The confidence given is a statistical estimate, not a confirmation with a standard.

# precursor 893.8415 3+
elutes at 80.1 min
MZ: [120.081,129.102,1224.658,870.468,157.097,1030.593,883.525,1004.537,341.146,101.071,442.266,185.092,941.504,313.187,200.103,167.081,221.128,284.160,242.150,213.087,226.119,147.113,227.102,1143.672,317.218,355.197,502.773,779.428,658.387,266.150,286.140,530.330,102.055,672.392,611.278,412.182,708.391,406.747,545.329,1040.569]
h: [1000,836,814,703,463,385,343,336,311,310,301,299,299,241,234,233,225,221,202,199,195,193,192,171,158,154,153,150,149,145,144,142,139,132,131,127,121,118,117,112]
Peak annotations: immonium F at 120.08; y1-H2O at 129.10; y12 at 1224.66; y8 at 870.47; int(PS-CO) at 157.10; b9 at 1030.59; b8 at 883.53; int(PDQ) at 341.15; immonium Q at 101.07; b8++ at 442.27; int(PS) at 185.09; y9 at 941.50; int(IQA) at 313.19; int(QA) at 200.10; int(PS-H2O) at 167.08; int(PSV) at 284.16; int(IQ) at 242.15; int(PD) at 213.09; y1 at 147.11; b10 at 1143.67; int(PSVA) at 355.20; y6 at 658.39; int(PSV-H2O) at 266.15; y5 at 530.33; immonium E at 102.06; int(PDQAQA) at 611.28; int(APDQ) at 412.18; b7++ at 406.75; y10 at 1040.57
Putative peptide: KLETVIQAFIQALPSVAPDQAQALK (prob. 90%)
Modified residues: none; Cleavages seen: 11 of 24; From protein: Uncharacterized protein (Synpcc7942_0013, Q31SC4); Location: 166-190; Precursor neutral mass: 2678.503 Da; Cleavage: one end was not made by the enzyme; Order not shown by the fragments: K1-Q7, Q11-L13, P14-S15, P18-D19, A21-L24

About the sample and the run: The sample was prepared from Synechococcus elongatus PCC 7942 = FACHB-805. Experimental condition: strain: PCC 7942; material: isolated thylakoid membranes; genotype: wild type; medium: BG11; treatment: growth light (40 µmol photons m-2 s-1); time: 14 days. Proteins were subjected to digestion with trypsin. Analysis was carried out on Q Exactive.